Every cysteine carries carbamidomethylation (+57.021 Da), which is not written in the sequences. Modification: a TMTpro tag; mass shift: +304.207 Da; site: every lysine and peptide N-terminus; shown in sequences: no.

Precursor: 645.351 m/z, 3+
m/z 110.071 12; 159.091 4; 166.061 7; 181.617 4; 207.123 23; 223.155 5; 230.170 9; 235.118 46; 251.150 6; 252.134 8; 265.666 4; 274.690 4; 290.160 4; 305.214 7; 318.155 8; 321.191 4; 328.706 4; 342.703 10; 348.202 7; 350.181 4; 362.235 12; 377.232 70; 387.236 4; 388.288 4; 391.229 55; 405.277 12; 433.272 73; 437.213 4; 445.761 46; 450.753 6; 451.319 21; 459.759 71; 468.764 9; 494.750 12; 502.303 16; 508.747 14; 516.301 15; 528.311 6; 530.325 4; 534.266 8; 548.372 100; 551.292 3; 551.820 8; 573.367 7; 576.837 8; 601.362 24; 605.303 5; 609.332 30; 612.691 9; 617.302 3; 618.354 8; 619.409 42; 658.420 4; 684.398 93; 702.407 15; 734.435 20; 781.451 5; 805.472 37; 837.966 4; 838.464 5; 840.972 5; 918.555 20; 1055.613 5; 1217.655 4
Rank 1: GAPAT(+79.97)PHLADAPK (99%)
Modifications: phosphorylation on T5
Molecular formula: C71[13C]14H139N18[15N]4O26P
Theoretical neutral mass: 1933.0320 Da
Intensity explained: 72%
Bond coverage: 12 of 12
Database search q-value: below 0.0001
Precursor neutral mass: 1933.031 Da
Residues whose order the peaks leave open: none
Ion assignments:
y(2): 548.37
b(5)-H3PO4: 684.40
b(2): 433.27
b(7)-H3PO4++: 459.76
int PH: 235.12
y(3): 619.41
y(5): 805.47
b(10)-H3PO4++: 609.33
b(4): 601.36
int PH-CO: 207.12
y(1): 451.32
y(6): 918.56
y(4): 734.44
b(8)-H3PO4++: 516.30
y(11)-H3PO4++: 702.41
b(7)++: 508.75
b(1): 362.24
imm(H): 110.07
a(2): 405.28
parent-H3PO4+++: 612.69
int PHLAD: 534.27
y(8)++: 576.84
b(9)-H3PO4++: 551.82
y(9)-H3PO4++: 618.35
tag ion: 305.21
a(4): 573.37
int PHL: 348.20
y(7)++: 528.31
int HL: 251.15
int PHLADA: 605.30
b(6)-H3PO4: 781.45
y(7): 1055.61
int HL-CO: 223.16
int HLAD: 437.21
b(10)-H3PO4: 1217.66
y(2)++: 274.69
b(3): 530.33

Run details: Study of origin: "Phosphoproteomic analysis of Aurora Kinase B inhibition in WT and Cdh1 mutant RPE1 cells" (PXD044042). The sample was obtained from Homo sapiens. Recorded for this sample: strain: RPE1; material: cells; tmt mix: wild type and Cdh1 mutant, barasertib and untreated. The proteins were cleaved with trypsin. Acquired on Orbitrap Eclipse with HCD.